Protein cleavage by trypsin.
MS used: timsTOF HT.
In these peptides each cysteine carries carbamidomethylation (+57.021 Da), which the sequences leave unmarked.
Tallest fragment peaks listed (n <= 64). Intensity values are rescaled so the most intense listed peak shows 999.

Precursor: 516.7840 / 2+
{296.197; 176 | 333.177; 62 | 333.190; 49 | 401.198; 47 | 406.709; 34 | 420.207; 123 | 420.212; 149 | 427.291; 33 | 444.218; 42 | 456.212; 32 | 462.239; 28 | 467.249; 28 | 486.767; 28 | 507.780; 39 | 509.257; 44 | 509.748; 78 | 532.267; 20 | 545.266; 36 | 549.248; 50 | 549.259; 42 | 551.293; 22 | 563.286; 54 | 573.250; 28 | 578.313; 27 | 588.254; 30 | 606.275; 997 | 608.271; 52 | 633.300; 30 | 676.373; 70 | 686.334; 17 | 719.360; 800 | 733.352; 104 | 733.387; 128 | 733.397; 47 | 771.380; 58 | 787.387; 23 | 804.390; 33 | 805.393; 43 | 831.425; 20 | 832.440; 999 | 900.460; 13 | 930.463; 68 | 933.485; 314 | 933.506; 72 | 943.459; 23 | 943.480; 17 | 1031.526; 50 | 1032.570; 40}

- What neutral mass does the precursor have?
  1031.553 Da, found by subtracting 1.00728 from the m/z and multiplying the difference by 2.

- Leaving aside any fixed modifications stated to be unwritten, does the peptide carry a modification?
  No, none to report.

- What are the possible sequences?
  #1 VTLLGESGEK (99%)

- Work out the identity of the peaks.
  296.197: b3-H2O
333.177: y3
420.207: y4
427.291: b4
467.249: y9^2
507.780: precursor-H2O^2
549.248: y5
588.254: y6-H2O
606.275: y6
719.360: y7
832.440: y8
933.485: y9